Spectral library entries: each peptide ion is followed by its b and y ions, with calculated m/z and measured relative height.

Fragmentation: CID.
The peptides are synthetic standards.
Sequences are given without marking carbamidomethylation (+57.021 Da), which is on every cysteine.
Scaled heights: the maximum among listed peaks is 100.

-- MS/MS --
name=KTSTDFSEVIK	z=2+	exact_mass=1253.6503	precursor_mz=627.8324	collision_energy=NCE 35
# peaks
m_z=1126.563 abundance=100 label=y10
m_z=1025.515 abundance=68 label=y9
m_z=1108.552 abundance=51 label=b10
m_z=722.408 abundance=38 label=y6
m_z=995.468 abundance=32 label=b9
m_z=533.257 abundance=20 label=b5
m_z=837.435 abundance=17 label=y7
m_z=896.400 abundance=17 label=b8
m_z=938.483 abundance=14 label=y8
m_z=359.265 abundance=8 label=y3
m_z=575.340 abundance=8 label=y5
m_z=260.197 abundance=6 label=y2
m_z=230.150 abundance=5 label=b2
m_z=488.308 abundance=3 label=y4
m_z=498.238 abundance=3 label=b9 2+
m_z=563.785 abundance=3 label=y10 2+
m_z=680.325 abundance=3 label=b6
m_z=767.357 abundance=2 label=b7

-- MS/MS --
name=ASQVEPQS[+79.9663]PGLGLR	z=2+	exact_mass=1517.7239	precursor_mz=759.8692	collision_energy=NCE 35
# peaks
m_z=1004.408 abundance=100 label=b9
m_z=515.246 abundance=35 label=b5
m_z=612.299 abundance=20 label=b6
m_z=1133.535 abundance=16 label=y10
m_z=907.440 abundance=11 label=y8
m_z=386.203 abundance=10 label=b4
m_z=345.224 abundance=9 label=y3
m_z=740.357 abundance=9 label=b7
m_z=779.381 abundance=7 label=y7
m_z=1232.604 abundance=7 label=y11
m_z=287.135 abundance=6 label=b3
m_z=724.351 abundance=6 label=y13 2+
m_z=502.750 abundance=5 label=y9 2+
m_z=616.805 abundance=5 label=y11 2+
m_z=680.835 abundance=5 label=y12 2+
m_z=1344.620 abundance=4 label=b13
m_z=1174.514 abundance=3 label=b11
m_z=288.203 abundance=2 label=y2
m_z=458.309 abundance=2 label=y4
m_z=567.271 abundance=2 label=y10 2+
m_z=454.223 abundance=1 label=y8 2+

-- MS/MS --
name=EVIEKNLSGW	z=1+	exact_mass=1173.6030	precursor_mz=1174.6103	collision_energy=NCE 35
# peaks
m_z=826.467 abundance=100 label=b7
m_z=970.520 abundance=75 label=b9
m_z=833.415 abundance=73 label=y7
m_z=913.499 abundance=73 label=b8
m_z=704.373 abundance=69 label=y6
m_z=946.499 abundance=52 label=y8
m_z=713.383 abundance=34 label=b6
m_z=471.245 abundance=22 label=b4
m_z=599.340 abundance=20 label=b5
m_z=576.278 abundance=18 label=y5
m_z=1045.568 abundance=17 label=y9
m_z=462.235 abundance=3 label=y4

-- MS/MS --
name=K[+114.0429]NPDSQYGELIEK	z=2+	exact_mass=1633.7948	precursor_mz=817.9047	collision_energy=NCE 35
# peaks
m_z=1278.621 abundance=100 label=y11
m_z=1066.542 abundance=16 label=y9
m_z=357.188 abundance=12 label=b2
m_z=688.388 abundance=12 label=y6
m_z=502.324 abundance=8 label=y4
m_z=851.451 abundance=6 label=y7
m_z=947.422 abundance=6 label=b7
m_z=1133.486 abundance=6 label=b9
m_z=1359.654 abundance=6 label=b11
m_z=639.814 abundance=5 label=y11 2+
m_z=784.358 abundance=5 label=b6
m_z=569.268 abundance=4 label=b4
m_z=744.852 abundance=4 label=b12 2+
m_z=979.509 abundance=4 label=y8
m_z=656.300 abundance=3 label=b5
m_z=1246.570 abundance=3 label=b10
m_z=1392.664 abundance=3 label=y12
m_z=1488.697 abundance=3 label=b12
m_z=276.155 abundance=2 label=y2
m_z=344.697 abundance=2 label=y6 2+
m_z=389.239 abundance=2 label=y3
m_z=631.366 abundance=2 label=y5
m_z=1181.568 abundance=2 label=y10
m_z=591.288 abundance=1 label=y10 2+

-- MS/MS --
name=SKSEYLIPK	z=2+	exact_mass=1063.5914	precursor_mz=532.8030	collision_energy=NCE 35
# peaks
m_z=849.472 abundance=100 label=y7
m_z=821.440 abundance=58 label=b7
m_z=244.166 abundance=38 label=y2
m_z=216.134 abundance=23 label=b2
m_z=762.440 abundance=13 label=y6
m_z=633.397 abundance=9 label=y5
m_z=357.250 abundance=7 label=y3
m_z=708.356 abundance=7 label=b6
m_z=489.287 abundance=5 label=y8 2+
m_z=432.209 abundance=4 label=b4
m_z=303.166 abundance=3 label=b3
m_z=470.334 abundance=3 label=y4
m_z=918.493 abundance=3 label=b8
m_z=595.272 abundance=2 label=b5